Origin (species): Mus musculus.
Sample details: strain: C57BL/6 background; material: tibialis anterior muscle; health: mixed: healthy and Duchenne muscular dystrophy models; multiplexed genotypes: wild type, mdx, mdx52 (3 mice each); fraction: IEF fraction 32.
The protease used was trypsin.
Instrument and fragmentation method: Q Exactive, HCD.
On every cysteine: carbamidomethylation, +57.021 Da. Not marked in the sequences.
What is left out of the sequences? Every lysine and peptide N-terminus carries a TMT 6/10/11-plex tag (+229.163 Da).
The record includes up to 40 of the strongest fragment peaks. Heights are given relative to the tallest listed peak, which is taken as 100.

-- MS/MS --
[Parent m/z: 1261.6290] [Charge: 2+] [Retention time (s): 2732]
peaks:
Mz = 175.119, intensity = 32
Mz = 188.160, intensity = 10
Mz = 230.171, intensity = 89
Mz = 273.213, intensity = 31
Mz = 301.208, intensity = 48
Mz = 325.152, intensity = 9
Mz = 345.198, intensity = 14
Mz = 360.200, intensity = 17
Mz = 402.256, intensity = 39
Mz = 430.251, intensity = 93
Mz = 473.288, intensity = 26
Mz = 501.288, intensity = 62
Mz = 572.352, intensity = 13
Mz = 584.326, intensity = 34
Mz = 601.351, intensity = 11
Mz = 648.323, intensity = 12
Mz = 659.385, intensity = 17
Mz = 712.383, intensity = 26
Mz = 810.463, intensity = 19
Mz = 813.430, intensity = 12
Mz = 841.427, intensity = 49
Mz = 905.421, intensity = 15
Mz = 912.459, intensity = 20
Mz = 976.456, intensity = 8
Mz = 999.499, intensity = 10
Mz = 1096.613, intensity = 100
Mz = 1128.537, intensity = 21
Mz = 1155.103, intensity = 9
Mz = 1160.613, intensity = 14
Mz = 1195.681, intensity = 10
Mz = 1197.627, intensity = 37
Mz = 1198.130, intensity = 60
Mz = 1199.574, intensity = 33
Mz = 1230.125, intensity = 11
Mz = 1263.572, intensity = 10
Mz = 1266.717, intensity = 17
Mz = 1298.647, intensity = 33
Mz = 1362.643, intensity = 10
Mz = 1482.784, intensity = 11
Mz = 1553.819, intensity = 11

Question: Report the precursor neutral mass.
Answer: First m/z − 1.00728, then × 2: 2521.243 Da.

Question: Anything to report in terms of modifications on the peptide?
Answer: Yes, record oxidation on M4 and oxidation on M15.

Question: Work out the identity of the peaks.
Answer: y11-CH4SO at 1096.613, b2 at 430.251, cleaved tag at 230.171, b3 at 501.288, b6-CH4SO at 841.427, b1 at 301.208, a2 at 402.256, b4-CH4SO at 584.326, b11-CH4SO at 1298.647, b10-CH4SO at 1199.574, y1 at 175.119, a1 at 273.213, y4 at 473.288, b5-CH4SO at 712.383, b9-CH4SO at 1128.537, b7-CH4SO at 912.459, y3 at 360.200, y6 at 659.385, y13-CH4SO at 1266.717, b6 at 905.421, y11 at 1160.613, y5 at 572.352, b4 at 648.323, y15-CH4SO at 1482.784, b11 at 1362.643, y12-CH4SO at 1195.681, b8-CH4SO at 999.499, b10 at 1263.572, b7 at 976.456

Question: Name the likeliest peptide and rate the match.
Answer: AEAM[+15.9949]QEASEAVPSGM[+15.9949]LSVLGQR, 99%

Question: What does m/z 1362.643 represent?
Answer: You are looking at b11 at m/z 1362.643, which corresponds to the first 11 residues (AEAMQEASEAV), charge 1+.

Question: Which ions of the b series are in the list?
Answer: b1, b2, b3, b4, b6, b7, b10 and b11.

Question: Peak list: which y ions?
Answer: y1, y3, y4, y5, y6 and y11.